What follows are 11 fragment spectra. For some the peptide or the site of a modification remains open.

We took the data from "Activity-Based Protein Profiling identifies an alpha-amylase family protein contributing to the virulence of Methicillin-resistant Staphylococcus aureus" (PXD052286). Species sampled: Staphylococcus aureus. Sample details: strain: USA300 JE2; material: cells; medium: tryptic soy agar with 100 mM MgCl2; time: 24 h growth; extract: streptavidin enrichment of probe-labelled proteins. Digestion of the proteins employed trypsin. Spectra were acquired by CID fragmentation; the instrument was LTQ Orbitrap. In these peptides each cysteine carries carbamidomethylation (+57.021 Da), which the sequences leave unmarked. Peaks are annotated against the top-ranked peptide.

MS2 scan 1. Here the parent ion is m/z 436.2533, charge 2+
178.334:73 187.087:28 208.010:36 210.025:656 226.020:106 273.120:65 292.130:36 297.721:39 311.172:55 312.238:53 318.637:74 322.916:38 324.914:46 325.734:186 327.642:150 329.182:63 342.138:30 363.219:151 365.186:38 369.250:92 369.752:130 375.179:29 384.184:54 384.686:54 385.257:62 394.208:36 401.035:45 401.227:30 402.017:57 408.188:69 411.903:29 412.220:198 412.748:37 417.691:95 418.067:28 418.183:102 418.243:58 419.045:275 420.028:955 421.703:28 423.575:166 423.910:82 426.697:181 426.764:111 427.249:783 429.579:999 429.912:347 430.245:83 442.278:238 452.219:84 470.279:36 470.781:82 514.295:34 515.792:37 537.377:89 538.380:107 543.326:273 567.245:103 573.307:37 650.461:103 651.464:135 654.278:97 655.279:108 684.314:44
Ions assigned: 385.257 y3 +PLR, 442.278 y4 +G, 543.326 y5 +T, 329.182 b4, 363.219 y7-H2O²⁺, 311.172 b4-H2O, 412.220 b5-H2O, 427.249 precursor-H2O²⁺
Leading candidate: AGSLTGPLR, probability 90%
Theoretical neutral mass: 870.4923 Da
Matched intensity: 21%
Bonds covered: 3 of 8
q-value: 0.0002
Protein's organism: Staphylococcus aureus
Precursor neutral mass: 870.492 Da
Stretches of unproven order: A1-L4, P7-R9

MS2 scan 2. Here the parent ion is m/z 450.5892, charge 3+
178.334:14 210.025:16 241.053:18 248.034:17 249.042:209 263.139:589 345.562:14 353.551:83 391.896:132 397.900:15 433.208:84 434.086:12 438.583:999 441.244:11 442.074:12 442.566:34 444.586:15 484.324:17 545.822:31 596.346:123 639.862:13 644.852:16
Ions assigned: 484.324 y4, 545.822 y10²⁺, 596.346 y11²⁺ +T, 397.900 y11³⁺, 639.862 y12²⁺ +S, 444.586 precursor-H2O³⁺
Leading candidate: ASTGAIEHVPVIR, probability 90%
Theoretical neutral mass: 1348.7463 Da
Matched intensity: 9%
Bonds covered: 4 of 12
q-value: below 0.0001
Protein's organism: Staphylococcus aureus
Precursor neutral mass: 1348.746 Da
Stretches of unproven order: G4-V9, P10-R13

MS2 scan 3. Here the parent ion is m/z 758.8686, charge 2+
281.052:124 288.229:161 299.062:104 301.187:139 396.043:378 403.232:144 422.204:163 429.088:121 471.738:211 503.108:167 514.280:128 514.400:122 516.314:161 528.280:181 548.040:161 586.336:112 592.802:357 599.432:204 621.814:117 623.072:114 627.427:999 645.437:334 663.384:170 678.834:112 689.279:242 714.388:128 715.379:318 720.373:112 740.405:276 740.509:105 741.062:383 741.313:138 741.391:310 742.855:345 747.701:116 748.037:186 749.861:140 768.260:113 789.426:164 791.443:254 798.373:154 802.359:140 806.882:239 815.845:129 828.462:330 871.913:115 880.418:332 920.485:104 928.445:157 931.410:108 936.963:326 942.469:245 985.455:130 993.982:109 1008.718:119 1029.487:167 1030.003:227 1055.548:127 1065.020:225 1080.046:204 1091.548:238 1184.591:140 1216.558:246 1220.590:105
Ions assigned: 301.187 y3 +GPK, 586.336 y5 +WV, 715.379 y6 +E, 828.462 y7 +I, 689.279 b6, 802.359 b7 +I, 931.410 b8 +E, 1216.558 b10 +WV, 749.861 precursor-H2O²⁺
Leading candidate: (pyro)-QAYEDVIEWVGPK, probability 90%
Theoretical neutral mass: 1515.7246 Da
Matched intensity: 14%
Bonds covered: 4 of 12
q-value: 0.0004
Protein's organism: Staphylococcus aureus
Precursor neutral mass: 1515.723 Da
Stretches of unproven order: Q1-V6, W9-V10, G11-K13

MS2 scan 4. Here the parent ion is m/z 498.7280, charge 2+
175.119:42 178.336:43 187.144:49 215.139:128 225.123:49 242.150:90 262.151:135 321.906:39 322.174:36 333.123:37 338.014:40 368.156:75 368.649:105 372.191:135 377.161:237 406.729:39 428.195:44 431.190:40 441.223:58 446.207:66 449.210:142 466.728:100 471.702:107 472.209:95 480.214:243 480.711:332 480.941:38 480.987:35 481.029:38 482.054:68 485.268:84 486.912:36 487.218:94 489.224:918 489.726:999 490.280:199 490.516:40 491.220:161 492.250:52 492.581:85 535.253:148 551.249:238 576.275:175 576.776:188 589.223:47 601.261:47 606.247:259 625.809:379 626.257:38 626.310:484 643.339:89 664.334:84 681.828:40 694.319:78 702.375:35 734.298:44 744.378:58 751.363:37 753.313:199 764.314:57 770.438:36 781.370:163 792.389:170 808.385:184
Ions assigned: 551.249 y5, 664.334 y6 +L, 751.363 y7 +S, 808.385 y8 +G, 333.123 b4, 446.207 b5 +L, 428.195 b5-H2O, 466.728 precursor-CH4SO²⁺, 489.726 precursor-H2O²⁺
Leading candidate: GMGSLGAM(ox)EK, probability 85%
Theoretical neutral mass: 995.4416 Da
Matched intensity: 21%
Bonds covered: 4 of 9
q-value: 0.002
Protein's organism: Staphylococcus aureus
Precursor neutral mass: 995.441 Da
Stretches of unproven order: G1-M2, G6-K10
Probable co-eluting peptide: ELFDNDSR [z=2] - 175.119 y1, 262.151 y2, 491.220 y4, 606.247 y5, 734.298 b6, 753.313 y6

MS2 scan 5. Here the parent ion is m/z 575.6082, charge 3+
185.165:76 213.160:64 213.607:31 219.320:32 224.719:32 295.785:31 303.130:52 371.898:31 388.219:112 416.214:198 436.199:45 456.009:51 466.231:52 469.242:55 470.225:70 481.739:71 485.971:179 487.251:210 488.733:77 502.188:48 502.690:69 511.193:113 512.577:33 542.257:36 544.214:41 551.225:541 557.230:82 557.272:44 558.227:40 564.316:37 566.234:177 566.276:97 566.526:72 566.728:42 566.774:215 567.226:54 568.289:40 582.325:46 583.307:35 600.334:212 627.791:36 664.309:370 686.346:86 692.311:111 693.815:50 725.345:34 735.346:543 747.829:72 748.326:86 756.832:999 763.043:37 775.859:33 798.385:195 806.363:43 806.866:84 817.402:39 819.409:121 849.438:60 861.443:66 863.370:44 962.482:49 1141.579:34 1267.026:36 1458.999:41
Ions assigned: 542.257 y9²⁺, 627.791 y11²⁺ +NG, 692.311 y12²⁺ +E, 756.832 y13²⁺ +E, 806.363 y14²⁺ +V, 213.160 b2 +LV, 775.859 b14²⁺, 747.829 y13-H2O²⁺, 748.326 y13-NH3²⁺, 185.165 a2
Leading candidate: LVEENGVEHEGELDR, probability 90%
Theoretical neutral mass: 1723.8013 Da
Matched intensity: 23%
Bonds covered: 6 of 14
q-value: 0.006
Protein's organism: Staphylococcus aureus
Precursor neutral mass: 1723.803 Da
Stretches of unproven order: N5-G6, V7-D14

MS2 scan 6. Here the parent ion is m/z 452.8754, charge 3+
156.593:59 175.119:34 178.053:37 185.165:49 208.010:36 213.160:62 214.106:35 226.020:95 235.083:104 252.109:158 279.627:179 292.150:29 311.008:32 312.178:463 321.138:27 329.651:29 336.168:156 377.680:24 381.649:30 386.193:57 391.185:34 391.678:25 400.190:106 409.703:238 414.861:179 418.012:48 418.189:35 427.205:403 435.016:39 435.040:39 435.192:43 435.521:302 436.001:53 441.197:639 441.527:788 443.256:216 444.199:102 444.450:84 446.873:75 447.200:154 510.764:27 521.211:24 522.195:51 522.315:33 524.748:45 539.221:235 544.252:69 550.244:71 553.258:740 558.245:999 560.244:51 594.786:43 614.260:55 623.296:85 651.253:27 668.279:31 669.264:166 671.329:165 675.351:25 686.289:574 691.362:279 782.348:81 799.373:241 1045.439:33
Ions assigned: 175.119 y1 +R, 312.178 y2 +H, 156.593 y2²⁺, 427.205 y3 +D, 214.106 y3²⁺, 558.245 y4 +M, 279.627 y4²⁺, 671.329 y5 +L, 336.168 y5²⁺, 409.703 y6²⁺ +F, 524.748 y8²⁺ +TE, 553.258 y9²⁺ +G, 414.861 y10³⁺ +H, 252.109 b2 +NH, 539.221 b5 +GTE, 686.289 b6 +F, 799.373 b7 +L, 400.190 b7²⁺, 1045.439 b9 +MD, 544.252 y9-H2O²⁺, 235.083 b2-NH3, 521.211 b5-H2O, 522.195 b5-NH3, 668.279 b6-H2O, 669.264 b6-NH3, 782.348 b7-NH3, 391.185 b7-H2O²⁺, 391.678 b7-NH3²⁺, 446.873 precursor-H2O³⁺, 447.200 precursor-NH3³⁺
Leading candidate: NHGTEFLMDHR, probability 99%
Theoretical neutral mass: 1355.6041 Da
Matched intensity: 62%
Bonds covered: 9 of 10
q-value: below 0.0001
Protein's organism: Staphylococcus aureus
Precursor neutral mass: 1355.604 Da
Stretches of unproven order: T4-E5

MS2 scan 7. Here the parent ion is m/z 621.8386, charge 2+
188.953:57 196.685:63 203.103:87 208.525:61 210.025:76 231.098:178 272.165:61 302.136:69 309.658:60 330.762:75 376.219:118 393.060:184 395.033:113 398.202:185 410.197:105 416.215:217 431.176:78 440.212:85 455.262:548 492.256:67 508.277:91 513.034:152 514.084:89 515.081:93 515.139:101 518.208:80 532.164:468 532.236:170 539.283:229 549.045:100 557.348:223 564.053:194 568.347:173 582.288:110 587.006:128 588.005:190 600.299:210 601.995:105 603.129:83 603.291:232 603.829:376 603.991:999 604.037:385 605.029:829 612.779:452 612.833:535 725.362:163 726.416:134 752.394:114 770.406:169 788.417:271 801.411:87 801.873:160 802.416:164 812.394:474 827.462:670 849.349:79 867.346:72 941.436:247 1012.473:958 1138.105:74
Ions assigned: 455.262 y4, 568.347 y5 +L, 726.416 y7 +TG, 827.462 y8 +T, 416.215 b5, 788.417 b9, 398.202 b5-H2O, 600.299 b7-H2O, 770.406 b9-H2O, 612.833 precursor-H2O²⁺
Leading candidate: GGTTVTTGLPNPK, probability 90%
Theoretical neutral mass: 1241.6616 Da
Matched intensity: 24%
Bonds covered: 4 of 12
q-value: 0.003
Precursor neutral mass: 1241.663 Da
Stretches of unproven order: G1-V5, T7-G8, P10-K13

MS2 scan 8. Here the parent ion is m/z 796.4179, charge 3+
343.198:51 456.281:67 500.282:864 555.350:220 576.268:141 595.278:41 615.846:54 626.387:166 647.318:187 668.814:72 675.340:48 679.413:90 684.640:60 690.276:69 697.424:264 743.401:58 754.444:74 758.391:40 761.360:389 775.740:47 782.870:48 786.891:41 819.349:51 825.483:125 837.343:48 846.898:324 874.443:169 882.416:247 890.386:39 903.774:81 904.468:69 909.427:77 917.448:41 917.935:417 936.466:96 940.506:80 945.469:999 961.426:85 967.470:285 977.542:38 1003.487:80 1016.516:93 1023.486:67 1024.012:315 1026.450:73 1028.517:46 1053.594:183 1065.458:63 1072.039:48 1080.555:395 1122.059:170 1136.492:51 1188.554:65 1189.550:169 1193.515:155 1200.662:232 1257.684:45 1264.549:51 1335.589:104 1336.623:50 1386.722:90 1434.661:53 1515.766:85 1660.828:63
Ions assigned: 977.542 y9, 615.846 y12²⁺ +PGV, 1024.012 y19²⁺, 1028.517 b9
Leading candidate: LQVNNCVTVEPGVYIEGLGGIR, probability 60%
Precursor neutral mass: 2386.232 Da

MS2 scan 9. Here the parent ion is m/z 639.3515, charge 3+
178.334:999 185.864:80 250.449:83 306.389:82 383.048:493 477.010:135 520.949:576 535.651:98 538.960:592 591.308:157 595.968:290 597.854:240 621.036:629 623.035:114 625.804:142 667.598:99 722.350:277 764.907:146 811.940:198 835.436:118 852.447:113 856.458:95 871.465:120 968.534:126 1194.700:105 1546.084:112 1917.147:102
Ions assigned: 591.308 y5, 722.350 y6 +M, 835.436 y7 +L, 852.447 y15²⁺, 968.534 b9, 1194.700 b11 +IL
Leading candidate: LVEIGEDVIILMDSITR, probability 90%
Theoretical neutral mass: 1915.0336 Da
Matched intensity: 14%
Bonds covered: 5 of 16
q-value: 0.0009
Precursor neutral mass: 1915.033 Da
Stretches of unproven order: L1-V2, E3-I9, D13-R17

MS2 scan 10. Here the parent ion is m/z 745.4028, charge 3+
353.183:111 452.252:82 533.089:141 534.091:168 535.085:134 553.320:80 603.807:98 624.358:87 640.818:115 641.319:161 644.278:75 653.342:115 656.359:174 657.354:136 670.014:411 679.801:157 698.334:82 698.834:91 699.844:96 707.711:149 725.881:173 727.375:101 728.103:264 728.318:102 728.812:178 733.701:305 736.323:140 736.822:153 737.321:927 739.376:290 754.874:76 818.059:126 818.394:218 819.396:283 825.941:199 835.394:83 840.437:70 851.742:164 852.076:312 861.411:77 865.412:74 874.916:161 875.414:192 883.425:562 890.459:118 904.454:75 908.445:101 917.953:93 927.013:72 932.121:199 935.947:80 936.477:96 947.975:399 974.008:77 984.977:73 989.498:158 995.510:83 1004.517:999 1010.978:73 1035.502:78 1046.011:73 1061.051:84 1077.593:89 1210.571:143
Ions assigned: 553.320 y4, 624.358 y5 +A, 657.354 y12²⁺, 725.881 y13²⁺ +H, 825.941 y15²⁺ +SI, 890.459 y16²⁺ +E, 947.975 y17²⁺ +D, 1004.517 y18²⁺ +L, 670.014 y18³⁺, 1061.051 y19²⁺ +L, 707.711 y19³⁺, 1077.593 b10, 974.008 b18²⁺, 995.510 y18-H2O²⁺, 452.252 b8-H2O²⁺
Leading candidate: ILLDESIHGVFTGLDAQHLR, probability 99%
Theoretical neutral mass: 2233.1855 Da
Matched intensity: 29%
Bonds covered: 11 of 19
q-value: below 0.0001
Precursor neutral mass: 2233.187 Da
Stretches of unproven order: S6-I7, G9-V10, F11-D15, Q17-H18, L19-R20

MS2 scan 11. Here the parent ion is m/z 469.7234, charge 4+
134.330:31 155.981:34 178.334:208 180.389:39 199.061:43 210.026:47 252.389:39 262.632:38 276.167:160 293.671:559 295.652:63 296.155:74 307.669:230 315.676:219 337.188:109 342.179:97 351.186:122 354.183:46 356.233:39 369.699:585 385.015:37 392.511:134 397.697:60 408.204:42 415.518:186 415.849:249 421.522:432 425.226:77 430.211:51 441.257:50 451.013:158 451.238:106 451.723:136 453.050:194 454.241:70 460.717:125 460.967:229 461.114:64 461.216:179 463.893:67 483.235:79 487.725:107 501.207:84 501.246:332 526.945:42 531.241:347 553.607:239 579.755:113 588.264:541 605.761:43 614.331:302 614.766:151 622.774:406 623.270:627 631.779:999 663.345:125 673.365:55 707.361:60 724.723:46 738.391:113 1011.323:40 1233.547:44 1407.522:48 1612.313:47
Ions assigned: 315.676 y5²⁺, 430.211 y7²⁺ +ND, 487.725 y8²⁺ +D, 531.241 y9²⁺ +S, 588.264 y10²⁺ +N, 392.511 y10³⁺, 631.779 y11²⁺ +S, 421.522 y11³⁺, 501.246 b4, 614.331 b5 +I, 307.669 b5²⁺, 351.186 b6²⁺ +S, 408.204 b7²⁺ +N, 451.723 b8²⁺ +S, 579.755 y10-NH3²⁺, 622.774 y11-H2O²⁺, 623.270 y11-NH3²⁺, 483.235 b4-H2O, 342.179 b6-H2O²⁺, 614.766 b11-H2O²⁺
Leading candidate: YHSIISNSDNDPEKEK, probability 90%
Theoretical neutral mass: 1874.8646 Da
Matched intensity: 52%
Bonds covered: 7 of 15
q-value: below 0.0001
Protein's organism: Staphylococcus aureus
Precursor neutral mass: 1874.864 Da
Stretches of unproven order: Y1-I4, N10-D11, P12-K16